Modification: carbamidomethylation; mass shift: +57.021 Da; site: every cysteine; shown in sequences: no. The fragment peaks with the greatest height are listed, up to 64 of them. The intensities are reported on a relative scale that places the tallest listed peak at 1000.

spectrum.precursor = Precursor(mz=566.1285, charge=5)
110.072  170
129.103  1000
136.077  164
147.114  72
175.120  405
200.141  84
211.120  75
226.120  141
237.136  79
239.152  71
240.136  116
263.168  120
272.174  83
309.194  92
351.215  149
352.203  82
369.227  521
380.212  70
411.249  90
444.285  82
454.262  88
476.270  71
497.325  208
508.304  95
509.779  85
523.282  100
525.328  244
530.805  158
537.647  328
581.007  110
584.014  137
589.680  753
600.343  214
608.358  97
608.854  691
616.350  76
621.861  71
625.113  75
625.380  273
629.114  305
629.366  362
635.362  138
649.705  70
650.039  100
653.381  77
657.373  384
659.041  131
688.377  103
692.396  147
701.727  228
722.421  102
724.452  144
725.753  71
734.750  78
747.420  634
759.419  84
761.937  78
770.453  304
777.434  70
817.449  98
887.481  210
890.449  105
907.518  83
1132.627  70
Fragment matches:
175.120  y1 +R
272.174  y2 +P
369.227  y3 +P
497.325  y4 +K
625.380  y5 +Q
724.452  y6 +V
600.343  y10²⁺
692.396  y12²⁺ +PS
770.453  y13²⁺ +R
537.647  y14³⁺ +A
136.077  b3²⁺ +RGG
608.854  b12²⁺
722.421  b14²⁺ +AR
581.007  b17³⁺ +PSL
635.362  b18³⁺ +Y
659.041  b19³⁺ +A
701.727  b20³⁺ +Q
734.750  b21³⁺ +V
777.434  b22³⁺ +Q
351.215  y3-H2O
352.203  y3-NH3
608.358  y5-NH3
761.937  b15-H2O²⁺
Putative IDs:
#1 RGGAKPPRPALDARPSLYAQVQKPPR (prob. 99%)
PTMs: none
Calculated monoisotopic mass: 2825.5889 Da
Mass error: +6.1 ppm
Share of listed intensity explained: 41%
Bonds covered: 14 of 25
Protein: Cadherin-5 (CDH5, P33151)
Organism: Homo sapiens

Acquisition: The analysed material came from Homo sapiens. Enzyme used for proteolysis: trypsin. Peptides were fragmented with HCD.